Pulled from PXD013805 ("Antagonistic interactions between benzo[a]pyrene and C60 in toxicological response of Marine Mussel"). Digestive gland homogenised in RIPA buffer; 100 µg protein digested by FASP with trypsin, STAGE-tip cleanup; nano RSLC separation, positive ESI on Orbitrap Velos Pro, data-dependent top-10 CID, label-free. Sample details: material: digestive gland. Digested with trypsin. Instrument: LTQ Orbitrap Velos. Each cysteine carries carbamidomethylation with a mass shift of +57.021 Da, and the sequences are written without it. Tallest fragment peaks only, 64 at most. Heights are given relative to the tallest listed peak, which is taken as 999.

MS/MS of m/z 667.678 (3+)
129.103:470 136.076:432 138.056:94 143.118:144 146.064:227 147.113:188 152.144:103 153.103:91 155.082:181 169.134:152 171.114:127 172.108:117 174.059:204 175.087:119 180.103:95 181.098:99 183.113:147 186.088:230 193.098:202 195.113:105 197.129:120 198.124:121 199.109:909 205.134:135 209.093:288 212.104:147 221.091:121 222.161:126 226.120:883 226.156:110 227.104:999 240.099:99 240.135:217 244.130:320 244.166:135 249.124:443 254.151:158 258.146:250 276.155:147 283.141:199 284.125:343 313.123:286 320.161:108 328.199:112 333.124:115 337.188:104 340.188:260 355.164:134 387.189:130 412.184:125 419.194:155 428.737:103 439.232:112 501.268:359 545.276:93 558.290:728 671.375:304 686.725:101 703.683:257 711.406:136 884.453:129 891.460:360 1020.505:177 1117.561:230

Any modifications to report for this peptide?
Yes. Present: acetylation on the N-terminus.

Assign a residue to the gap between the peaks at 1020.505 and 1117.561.
Gap: 97.056 | Match: proline (P) | Residue mass: 97.053

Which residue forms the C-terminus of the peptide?
K = lysine.

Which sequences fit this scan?
* [Acetyl]-MDKKPELPEGYLGPQEK, secure

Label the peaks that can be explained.
147.113 is y1, 276.155 is y2, 501.268 is y4, 558.290 is y5, 671.375 is y6, 891.460 is y8, 1020.505 is y9, 1117.561 is y10, 174.059 is b1, 209.093 is b3++, 545.276 is b4, 884.453 is b7, 129.103 is y1-H2O, 258.146 is y2-H2O, 387.189 is y3-NH3, 146.064 is a1, 283.141 is int. GPQ, 284.125 is int. PEG, 340.188 is int. PEL, 355.164 is int. PQE, 412.184 is int. GPQE, 136.076 is immonium Y

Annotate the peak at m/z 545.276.
m/z 545.276 is due to b4, that is, the first 4 residues (MDKK), charge 1+.

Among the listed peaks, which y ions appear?
y1, y2, y4, y5, y6, y8, y9 and y10.

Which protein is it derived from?
LKD-rich protein-1 (A0A0K0YB29), residues 1 to 17.